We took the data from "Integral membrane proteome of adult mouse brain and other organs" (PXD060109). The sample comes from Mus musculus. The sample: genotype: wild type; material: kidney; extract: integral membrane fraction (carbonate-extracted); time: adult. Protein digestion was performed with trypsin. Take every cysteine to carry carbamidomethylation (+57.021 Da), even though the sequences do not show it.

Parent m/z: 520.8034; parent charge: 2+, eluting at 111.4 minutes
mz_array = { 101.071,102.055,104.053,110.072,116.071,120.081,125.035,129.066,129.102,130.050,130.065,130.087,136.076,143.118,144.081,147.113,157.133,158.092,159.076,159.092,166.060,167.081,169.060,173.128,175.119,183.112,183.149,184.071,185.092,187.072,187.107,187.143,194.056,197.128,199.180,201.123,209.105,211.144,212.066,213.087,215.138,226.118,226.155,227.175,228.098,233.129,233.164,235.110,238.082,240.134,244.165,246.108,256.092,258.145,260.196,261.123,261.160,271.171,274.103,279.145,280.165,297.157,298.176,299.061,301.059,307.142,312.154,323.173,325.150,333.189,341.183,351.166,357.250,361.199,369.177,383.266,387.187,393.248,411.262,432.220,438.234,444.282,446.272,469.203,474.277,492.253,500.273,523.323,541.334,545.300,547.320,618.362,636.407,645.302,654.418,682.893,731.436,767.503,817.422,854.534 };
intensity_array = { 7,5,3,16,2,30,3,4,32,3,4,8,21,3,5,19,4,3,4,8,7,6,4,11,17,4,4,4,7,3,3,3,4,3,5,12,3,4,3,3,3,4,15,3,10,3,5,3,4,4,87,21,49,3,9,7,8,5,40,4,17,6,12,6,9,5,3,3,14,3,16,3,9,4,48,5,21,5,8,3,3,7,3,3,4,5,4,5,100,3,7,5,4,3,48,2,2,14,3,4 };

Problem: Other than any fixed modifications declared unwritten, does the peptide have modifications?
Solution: Yes, list formylation on the N-terminus.

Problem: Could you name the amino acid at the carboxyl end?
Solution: Residue: lysine (K).

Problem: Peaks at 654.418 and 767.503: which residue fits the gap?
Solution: For a gap of 113.085, the match is leucine or isoleucine (L/I), with residue mass 113.084.

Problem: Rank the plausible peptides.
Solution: [+27.9949]-TGSLLPSLPK [0.90]

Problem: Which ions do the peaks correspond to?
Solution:
102.06	a1
129.10	y1-H2O
130.05	b1
130.09	y1-NH3
147.11	y1
159.08	a2
167.08	int PS-H2O
169.06	b2-H2O
173.13	int SL-CO
183.11	int SL-H2O
183.15	int LP-CO
185.09	int PS
187.07	b2
199.18	int LL-CO
201.12	int SL
211.14	int LP
226.16	y2-H2O
227.18	int LL
240.13	int GSL-H2O
244.17	y2
246.11	a3
256.09	b3-H2O
258.15	int GSL
271.17	y5^2
274.10	b3
280.17	int LPS-H2O
298.18	int LPS
357.25	y3
369.18	b4-H2O
387.19	b4
411.26	int SLLP
444.28	y4
500.27	b5
523.32	y5-H2O
541.33	y5
636.41	y6-H2O
654.42	y6
767.50	y7
854.53	y8

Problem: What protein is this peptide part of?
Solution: Low-density lipoprotein receptor-related protein 2 (Lrp2, A2ARV4), residues 4452 to 4461.

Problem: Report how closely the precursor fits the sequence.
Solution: Theoretical m/z = 520.8030, thus error = +0.9 ppm.